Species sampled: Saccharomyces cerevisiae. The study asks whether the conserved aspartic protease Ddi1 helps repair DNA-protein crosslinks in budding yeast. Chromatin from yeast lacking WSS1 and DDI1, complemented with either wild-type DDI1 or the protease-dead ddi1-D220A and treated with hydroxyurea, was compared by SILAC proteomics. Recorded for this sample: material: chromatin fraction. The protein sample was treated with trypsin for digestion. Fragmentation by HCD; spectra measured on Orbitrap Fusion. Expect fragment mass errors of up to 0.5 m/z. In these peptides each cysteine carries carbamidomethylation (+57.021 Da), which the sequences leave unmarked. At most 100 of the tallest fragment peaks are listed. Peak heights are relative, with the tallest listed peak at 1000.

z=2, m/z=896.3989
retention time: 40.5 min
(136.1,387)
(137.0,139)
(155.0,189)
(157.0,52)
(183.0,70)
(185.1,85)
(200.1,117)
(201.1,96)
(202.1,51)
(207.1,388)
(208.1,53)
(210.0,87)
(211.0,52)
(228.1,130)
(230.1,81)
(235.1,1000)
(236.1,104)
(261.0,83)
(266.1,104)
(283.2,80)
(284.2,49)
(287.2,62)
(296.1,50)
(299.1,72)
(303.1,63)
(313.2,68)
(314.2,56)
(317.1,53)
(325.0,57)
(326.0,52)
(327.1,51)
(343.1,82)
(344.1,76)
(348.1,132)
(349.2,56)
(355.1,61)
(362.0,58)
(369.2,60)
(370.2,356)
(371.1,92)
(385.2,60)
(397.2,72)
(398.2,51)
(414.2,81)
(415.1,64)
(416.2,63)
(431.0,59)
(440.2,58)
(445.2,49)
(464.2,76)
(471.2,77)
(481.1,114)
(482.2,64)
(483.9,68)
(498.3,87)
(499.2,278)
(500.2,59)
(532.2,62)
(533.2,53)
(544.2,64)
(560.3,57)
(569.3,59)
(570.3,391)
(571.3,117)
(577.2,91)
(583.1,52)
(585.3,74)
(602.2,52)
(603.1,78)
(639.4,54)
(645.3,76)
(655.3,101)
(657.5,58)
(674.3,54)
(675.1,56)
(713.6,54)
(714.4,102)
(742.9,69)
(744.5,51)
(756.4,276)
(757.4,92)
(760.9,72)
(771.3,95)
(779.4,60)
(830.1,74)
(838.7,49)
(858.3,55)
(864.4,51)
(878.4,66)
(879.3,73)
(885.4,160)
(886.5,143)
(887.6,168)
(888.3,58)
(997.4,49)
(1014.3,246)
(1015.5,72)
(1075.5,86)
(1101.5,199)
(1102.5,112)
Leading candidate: YAINDNSEEWAESQK(+8)
Conf.: 0.99
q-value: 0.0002
Protein match: RNA cytidine acetyltransferase (KRE33, P53914)
Protein positions: 995-1009
Organism: Saccharomyces cerevisiae
Precursor neutral mass: 1790.783 Da
Stretches of unproven order: Y1-A2, N4-D5
Matched peaks: 235.1 [b2], 570.3 [y5], 207.1 [a2], 370.2 [y3], 499.2 [y4], 756.4 [y6], 1014.3 [y8], 1101.5 [y9], 155.0 [y1], 887.6 [parent-18^2], 885.4 [y7], 348.1 [b3], 571.3 [y5 isotope], 481.1 [y4-18], 1102.5 [y9 isotope], 266.1 [y2-17], 757.4 [y6 isotope], 371.1 [y3 isotope], 577.2 [b5], 283.2 [y2], 1015.5 [y8 isotope], 779.4 [y13^2], 500.2 [y4 isotope], 674.3 [b6-17], 997.4 [y8-17], 445.2 [b4-17]